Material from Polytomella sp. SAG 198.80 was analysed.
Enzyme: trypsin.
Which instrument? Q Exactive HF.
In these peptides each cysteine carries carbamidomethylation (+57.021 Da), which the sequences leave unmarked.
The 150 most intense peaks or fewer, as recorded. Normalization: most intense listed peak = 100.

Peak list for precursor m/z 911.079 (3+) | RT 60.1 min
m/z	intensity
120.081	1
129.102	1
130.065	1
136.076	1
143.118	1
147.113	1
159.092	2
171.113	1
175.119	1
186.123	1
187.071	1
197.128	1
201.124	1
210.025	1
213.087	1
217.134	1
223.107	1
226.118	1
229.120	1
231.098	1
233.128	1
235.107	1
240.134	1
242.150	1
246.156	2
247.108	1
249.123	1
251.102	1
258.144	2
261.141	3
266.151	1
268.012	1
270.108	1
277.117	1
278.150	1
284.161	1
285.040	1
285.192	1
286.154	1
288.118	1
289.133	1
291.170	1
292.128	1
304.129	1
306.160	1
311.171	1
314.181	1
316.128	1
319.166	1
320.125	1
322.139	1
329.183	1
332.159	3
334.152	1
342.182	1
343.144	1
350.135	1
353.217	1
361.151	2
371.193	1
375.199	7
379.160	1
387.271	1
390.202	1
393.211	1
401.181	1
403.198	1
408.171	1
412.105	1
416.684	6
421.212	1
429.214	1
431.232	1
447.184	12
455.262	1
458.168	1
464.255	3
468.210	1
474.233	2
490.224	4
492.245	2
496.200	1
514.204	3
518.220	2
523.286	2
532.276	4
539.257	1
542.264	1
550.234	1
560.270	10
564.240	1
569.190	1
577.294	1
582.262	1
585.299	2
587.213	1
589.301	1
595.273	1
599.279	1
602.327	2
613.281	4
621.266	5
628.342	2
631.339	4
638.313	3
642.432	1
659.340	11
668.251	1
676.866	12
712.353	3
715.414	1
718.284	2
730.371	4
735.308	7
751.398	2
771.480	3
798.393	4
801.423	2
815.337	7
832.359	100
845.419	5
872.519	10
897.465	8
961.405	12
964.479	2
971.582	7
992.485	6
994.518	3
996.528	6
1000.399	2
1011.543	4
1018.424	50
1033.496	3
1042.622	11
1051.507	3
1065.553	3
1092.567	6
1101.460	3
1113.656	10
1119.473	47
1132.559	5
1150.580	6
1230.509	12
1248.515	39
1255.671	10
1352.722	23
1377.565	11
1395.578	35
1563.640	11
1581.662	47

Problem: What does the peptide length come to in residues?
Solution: Peptide length = 24 residues.

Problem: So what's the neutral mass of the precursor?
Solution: 2730.215 Da, which is the difference m/z − 1.00728 multiplied by 3.

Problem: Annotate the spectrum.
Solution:
y1+ 175.119
y2+ 246.156
y3+ 375.199
y4+ 490.224
y5+ 621.266
y6+ 735.308
y7+ 832.359
y7++ 416.684
y8+ 961.405
y9+ 1018.424
y10+ 1119.473
y11+ 1248.515
y12+ 1395.578
y13+ 1581.662
b2+ 171.113
b3+ 258.144
b4+ 421.212
b5+ 492.245
b6+ 589.301
b10+ 1051.507
b11+ 1150.580
y6-NH3+ 718.284
y7-NH3+ 815.337
y7-NH3++ 408.171
y10-H2O+ 1101.460
y11-H2O+ 1230.509
y12-H2O+ 1377.565
y13-H2O+ 1563.640
b3-H2O+ 240.134
b4-H2O+ 403.198
b5-H2O+ 474.233
b10-H2O+ 1033.496
b11-H2O+ 1132.559
a2+ 143.118
a4+ 393.211
internal AD 187.071
internal LS 201.124
internal ET-H2O 213.087
internal SY-CO 223.107
internal DL 229.120
internal ET 231.098
internal YA 235.107
internal FE-CO 249.123
internal SY 251.102
internal ETG-H2O 270.108
internal FE 277.117
internal VW 286.154
internal ETG 288.118
internal SYA-H2O 304.129
internal WF-CO 306.160
internal SYA 322.139
internal YAP 332.159
internal WF 334.152
internal PNM 343.144
internal YAD 350.135
internal PYAD 447.184
internal PNMD 458.168
internal PYADL 560.270
internal WFET 564.240
internal PNMDE 587.213
internal PYADLV 659.340
imm. F 120.081
imm. Y 136.076
imm. W 159.092

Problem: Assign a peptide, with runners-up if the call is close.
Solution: GLSYAPYADLVWFETGEPNMDEAR
How sure: secure
Next best: n/a

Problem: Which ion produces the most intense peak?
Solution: For m/z 832.359, the assignment is y7+: the last 7 residues (PNMDEAR), charge 1+.

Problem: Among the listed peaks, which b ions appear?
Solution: b2, b3, b4, b5, b6, b10 and b11.